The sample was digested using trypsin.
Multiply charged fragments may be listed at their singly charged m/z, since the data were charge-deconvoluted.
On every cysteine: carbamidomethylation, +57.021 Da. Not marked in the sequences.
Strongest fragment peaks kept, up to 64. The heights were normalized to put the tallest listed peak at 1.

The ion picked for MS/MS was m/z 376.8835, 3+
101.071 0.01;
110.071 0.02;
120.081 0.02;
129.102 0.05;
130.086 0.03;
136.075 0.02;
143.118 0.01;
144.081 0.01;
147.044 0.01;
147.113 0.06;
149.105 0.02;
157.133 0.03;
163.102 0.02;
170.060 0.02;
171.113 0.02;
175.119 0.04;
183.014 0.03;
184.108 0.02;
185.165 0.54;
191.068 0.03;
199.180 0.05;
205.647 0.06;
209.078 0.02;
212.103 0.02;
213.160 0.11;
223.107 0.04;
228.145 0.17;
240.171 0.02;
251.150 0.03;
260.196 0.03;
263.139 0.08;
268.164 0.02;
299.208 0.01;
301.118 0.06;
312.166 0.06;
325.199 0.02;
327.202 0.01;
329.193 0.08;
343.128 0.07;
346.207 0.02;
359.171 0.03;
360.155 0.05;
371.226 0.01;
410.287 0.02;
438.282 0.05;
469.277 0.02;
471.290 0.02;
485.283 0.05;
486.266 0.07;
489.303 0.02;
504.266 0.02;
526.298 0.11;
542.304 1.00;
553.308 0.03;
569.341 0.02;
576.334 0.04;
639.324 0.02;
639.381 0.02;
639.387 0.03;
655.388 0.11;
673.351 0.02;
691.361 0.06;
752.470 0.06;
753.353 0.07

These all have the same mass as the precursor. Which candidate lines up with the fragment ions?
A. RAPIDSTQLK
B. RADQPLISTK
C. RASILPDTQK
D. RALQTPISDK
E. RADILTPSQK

A
Count of matched b and y ions: 10 for A, 2 for B, 2 for C, 2 for D and 3 for E.

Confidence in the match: confident, 99%
Peak labels:
| m/z | ion |
|---|---|
| 101.071 | Q immonium |
| 129.102 | y(1)-H2O+ |
| 130.086 | y(1)-NH3+ |
| 147.113 | y(1)+ |
| 163.102 | b(3)++ |
| 228.145 | b(2)+ |
| 260.196 | y(2)+ |
| 325.199 | b(3)+ |
| 371.226 | y(3)-NH3+ |
| 410.287 | a(4)+ |
| 438.282 | b(4)+ |
| 471.290 | y(4)-H2O+ |
| 489.303 | y(4)+ |
| 553.308 | b(5)+ |
| 576.334 | y(5)+ |
| 673.351 | y(6)-H2O+ |
| 691.361 | y(6)+ |